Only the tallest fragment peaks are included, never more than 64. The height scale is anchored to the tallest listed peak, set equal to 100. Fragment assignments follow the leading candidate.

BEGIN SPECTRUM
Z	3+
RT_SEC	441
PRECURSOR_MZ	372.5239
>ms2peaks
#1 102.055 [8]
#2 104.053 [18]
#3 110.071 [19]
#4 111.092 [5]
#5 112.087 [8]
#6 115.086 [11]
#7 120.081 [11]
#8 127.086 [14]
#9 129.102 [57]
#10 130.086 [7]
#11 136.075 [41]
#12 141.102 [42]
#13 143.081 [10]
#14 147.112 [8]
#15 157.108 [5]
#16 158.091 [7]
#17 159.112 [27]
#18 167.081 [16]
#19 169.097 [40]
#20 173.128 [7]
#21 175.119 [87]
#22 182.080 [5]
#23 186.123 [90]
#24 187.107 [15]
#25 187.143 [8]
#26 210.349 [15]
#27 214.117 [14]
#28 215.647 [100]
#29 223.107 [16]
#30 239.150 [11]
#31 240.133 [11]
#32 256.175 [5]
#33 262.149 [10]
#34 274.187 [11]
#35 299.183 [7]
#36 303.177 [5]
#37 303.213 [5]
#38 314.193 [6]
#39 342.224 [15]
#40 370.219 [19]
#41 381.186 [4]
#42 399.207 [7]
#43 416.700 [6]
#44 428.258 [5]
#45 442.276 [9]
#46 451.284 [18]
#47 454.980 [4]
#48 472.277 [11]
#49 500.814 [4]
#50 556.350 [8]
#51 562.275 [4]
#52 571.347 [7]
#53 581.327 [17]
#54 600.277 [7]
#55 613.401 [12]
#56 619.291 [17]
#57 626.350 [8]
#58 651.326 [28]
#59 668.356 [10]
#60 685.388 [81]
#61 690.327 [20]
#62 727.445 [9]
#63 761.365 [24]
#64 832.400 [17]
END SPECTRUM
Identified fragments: 175.119 is y1 +R | 262.149 is y2 +S | 399.207 is y3 +H | 562.275 is y4 +Y | 619.291 is y5 +G | 690.327 is y6 +A | 761.365 is y7 +A | 381.186 is y7++ | 832.400 is y8 +A | 416.700 is y8++ | 187.107 is b2 +VS | 157.108 is y1-H2O | 158.091 is y1-NH3 | 169.097 is b2-H2O | 159.112 is a2 | 214.117 is int(AAA) | 240.133 is int(PAA) | 110.071 is imm H | 112.087 is imm R-NH3 | 136.075 is imm Y
Interpretation: VSPAAAGYHSR (confidence 99%)
Mods: none
Formula: C48H74N16O15
Protein's organism: Mus musculus
Measured neutral mass: 1114.550 Da
Residues whose order the peaks leave open: V1-S2

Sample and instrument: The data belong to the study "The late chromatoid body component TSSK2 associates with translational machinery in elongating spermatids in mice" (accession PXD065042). Organism(s): Mus musculus. The sample: strain: C57BL/6; material: testis lysate; treatment: anti-TSSK2 immunoprecipitation; extract: co-immunoprecipitation on Protein G beads. Protein cleavage by trypsin. Fragmentation was carried out by HCD, with Q Exactive HF as the instrument.